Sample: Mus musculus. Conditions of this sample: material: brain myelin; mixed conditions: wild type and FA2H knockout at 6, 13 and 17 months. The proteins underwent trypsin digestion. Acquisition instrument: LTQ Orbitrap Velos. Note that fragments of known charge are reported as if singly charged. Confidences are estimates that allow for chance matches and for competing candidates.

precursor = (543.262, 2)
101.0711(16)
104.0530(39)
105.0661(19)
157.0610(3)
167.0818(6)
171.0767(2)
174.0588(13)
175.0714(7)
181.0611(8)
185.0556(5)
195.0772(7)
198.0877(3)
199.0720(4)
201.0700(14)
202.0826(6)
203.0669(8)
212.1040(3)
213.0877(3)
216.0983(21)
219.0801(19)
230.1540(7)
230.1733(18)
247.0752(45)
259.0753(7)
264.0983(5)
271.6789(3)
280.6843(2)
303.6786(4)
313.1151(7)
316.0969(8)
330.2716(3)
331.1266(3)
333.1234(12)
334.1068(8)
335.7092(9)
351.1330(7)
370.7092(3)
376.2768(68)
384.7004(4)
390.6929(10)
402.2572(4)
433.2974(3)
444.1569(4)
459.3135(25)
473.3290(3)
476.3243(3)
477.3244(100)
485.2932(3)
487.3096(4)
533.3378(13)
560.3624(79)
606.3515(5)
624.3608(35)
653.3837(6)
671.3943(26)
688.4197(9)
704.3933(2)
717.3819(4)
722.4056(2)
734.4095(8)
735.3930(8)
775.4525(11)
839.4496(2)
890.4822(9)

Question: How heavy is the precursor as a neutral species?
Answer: Computed: 1084.509 Da. Method: (m/z − 1.00728) × 2.

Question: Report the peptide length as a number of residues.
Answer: It contains 7 residues.

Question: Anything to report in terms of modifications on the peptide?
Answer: Yes. Present: oxidation on M5 and a TMT 6/10/11-plex tag on K7.

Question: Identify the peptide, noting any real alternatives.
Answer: MDSQM[Oxidation]TK[TMT6plex]
Confidence: 99%
Alternative assignments: none in contention

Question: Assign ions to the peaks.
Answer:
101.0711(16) imm Q
104.0530(39) imm M
105.0661(19) ?
157.0610(3) ?
167.0818(6) ?
171.0767(2) ?
174.0588(13) ?
175.0714(7) int DS-CO
181.0611(8) ?
185.0556(5) int DS-H2O
195.0772(7) ?
198.0877(3) int SQ-H2O
199.0720(4) ?
201.0700(14) ?
202.0826(6) ?
203.0669(8) int DS
212.1040(3) ?
213.0877(3) ?
216.0983(21) int SQ
219.0801(19) a2
230.1540(7) ?
230.1733(18) ?
247.0752(45) b2
259.0753(7) ?
264.0983(5) ?
271.6789(3) ?
280.6843(2) ?
303.6786(4) ?
313.1151(7) int DSQ-H2O
316.0969(8) b3-H2O
330.2716(3) ?
331.1266(3) int DSQ
333.1234(12) ?
334.1068(8) b3
335.7092(9) ?
351.1330(7) ?
370.7092(3) ?
376.2768(68) y1
384.7004(4) ?
390.6929(10) ?
402.2572(4) ?
433.2974(3) ?
444.1569(4) b4-H2O
459.3135(25) y2-H2O
473.3290(3) ?
476.3243(3) ?
477.3244(100) y2
485.2932(3) ?
487.3096(4) ?
533.3378(13) ?
560.3624(79) y3-CH4SO
606.3515(5) y3-H2O
624.3608(35) y3
653.3837(6) ?
671.3943(26) ?
688.4197(9) y4-CH4SO
704.3933(2) ?
717.3819(4) ?
722.4056(2) ?
734.4095(8) y4-H2O
735.3930(8) y4-NH3
775.4525(11) y5-CH4SO
839.4496(2) y5
890.4822(9) y6-CH4SO

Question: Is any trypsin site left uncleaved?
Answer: No site was missed.

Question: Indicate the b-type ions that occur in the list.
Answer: b2 and b3.